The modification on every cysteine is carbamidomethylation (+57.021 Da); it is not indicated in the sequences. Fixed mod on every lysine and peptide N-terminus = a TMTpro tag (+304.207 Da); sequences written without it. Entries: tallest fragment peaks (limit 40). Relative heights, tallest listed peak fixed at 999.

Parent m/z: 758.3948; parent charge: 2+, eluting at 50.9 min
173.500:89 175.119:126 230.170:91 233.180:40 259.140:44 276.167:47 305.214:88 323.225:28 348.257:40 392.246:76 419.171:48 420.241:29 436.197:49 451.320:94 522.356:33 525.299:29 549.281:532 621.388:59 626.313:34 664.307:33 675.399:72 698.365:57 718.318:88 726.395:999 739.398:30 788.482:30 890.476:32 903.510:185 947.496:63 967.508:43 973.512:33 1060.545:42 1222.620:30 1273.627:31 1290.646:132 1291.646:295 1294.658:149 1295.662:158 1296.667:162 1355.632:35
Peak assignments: 175.119: y1, 276.167: y2, 436.197: y3, 549.281: y4, 664.307: y5, 890.476: y7, 392.246: b1, 626.313: b3, 739.398: b4, 967.508: b6, 259.140: y2-NH3, 419.171: y3-NH3, 973.512: y8-CH4SO, 1060.545: y9-CH4SO, 675.399: b4-CH4SO, 788.482: b5-CH4SO, 903.510: b6-CH4SO, 1222.620: b8-H2O, 726.395: precursor-CH4SO 2+, 305.214: whole tag
Top candidate: SSM[Oxidation]ILDICTR
Conf.: firm
Molecular formula: C56[13C]7H111N15[15N]2O21S2; Theoretical neutral mass: 1514.7757 Da; Error: -0.5 ppm; Bond coverage: 8 of 9; Protein match: Complement C3 (C3, P01026); Residues: 1382-1391; Order not fixed by the main ion series: S2-M3

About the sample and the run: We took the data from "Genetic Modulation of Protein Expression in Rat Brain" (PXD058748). The origin of the sample is Rattus norvegicus. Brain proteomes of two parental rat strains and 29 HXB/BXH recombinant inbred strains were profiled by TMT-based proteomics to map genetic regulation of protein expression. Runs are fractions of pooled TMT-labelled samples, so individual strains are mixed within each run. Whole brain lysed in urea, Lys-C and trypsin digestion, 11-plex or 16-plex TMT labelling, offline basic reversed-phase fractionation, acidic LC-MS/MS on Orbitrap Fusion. Sample details: material: whole brain. Protease: trypsin. Spectra were acquired by HCD fragmentation; the instrument was Orbitrap Fusion.